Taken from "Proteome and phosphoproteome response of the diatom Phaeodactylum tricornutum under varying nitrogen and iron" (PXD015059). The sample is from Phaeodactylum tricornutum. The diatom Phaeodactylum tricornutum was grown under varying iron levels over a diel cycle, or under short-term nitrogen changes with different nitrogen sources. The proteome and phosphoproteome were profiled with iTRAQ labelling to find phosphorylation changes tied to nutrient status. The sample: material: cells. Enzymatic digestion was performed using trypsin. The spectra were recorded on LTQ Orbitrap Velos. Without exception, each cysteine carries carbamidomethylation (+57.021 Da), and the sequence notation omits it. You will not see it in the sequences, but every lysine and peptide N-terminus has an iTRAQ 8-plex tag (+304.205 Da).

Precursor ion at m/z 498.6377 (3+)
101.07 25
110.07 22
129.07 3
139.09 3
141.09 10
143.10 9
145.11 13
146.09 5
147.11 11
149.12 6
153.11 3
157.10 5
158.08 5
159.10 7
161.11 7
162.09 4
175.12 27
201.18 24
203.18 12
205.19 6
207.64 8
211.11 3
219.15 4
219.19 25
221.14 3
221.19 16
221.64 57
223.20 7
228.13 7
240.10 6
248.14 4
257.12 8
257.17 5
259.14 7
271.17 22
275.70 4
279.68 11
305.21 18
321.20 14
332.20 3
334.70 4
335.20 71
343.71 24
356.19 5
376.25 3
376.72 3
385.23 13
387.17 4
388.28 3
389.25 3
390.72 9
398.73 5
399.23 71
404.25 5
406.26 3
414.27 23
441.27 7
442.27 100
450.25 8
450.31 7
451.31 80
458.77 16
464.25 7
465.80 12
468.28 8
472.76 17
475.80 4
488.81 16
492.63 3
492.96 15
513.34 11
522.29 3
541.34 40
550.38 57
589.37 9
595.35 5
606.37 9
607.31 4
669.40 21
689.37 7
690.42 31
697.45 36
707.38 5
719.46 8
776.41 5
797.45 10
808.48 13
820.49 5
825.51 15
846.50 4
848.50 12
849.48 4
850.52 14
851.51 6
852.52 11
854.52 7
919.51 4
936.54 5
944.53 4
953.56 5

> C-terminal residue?
K = lysine.

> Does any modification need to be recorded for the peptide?
Nope.

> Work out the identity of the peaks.
101.07: immonium Q | 110.07: immonium H | 221.64: b1++ | 228.13: VQ internal | 257.12: QQ internal | 271.17: b2++ | 275.70: y2++ | 305.21: intact tag | 335.20: b3++ | 356.19: VQQ internal | 390.72: b4-NH3++ | 399.23: b4++ | 414.27: a1 | 442.27: b1 | 451.31: y1 | 464.25: b5-NH3++ | 472.76: b5++ | 492.63: parent-H2O+++ | 492.96: parent-NH3+++ | 513.34: a2 | 522.29: b6++ | 541.34: b2 | 550.38: y2 | 669.40: b3 | 697.45: y3 | 797.45: b4 | 808.48: y4-NH3 | 825.51: y4 | 936.54: y5-NH3 | 944.53: b5 | 953.56: y5

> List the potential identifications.
HVQQFVK (prob. 0.99)

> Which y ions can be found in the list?
y1, y2, y3, y4 and y5.

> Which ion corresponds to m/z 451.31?
What appears at m/z 451.31 is y1, namely the last residue (K), charge 1+.

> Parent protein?
Isocitrate dehydrogenase (NADP(+)) (PHATRDRAFT_45017, B7FVA8), residues 661 to 667.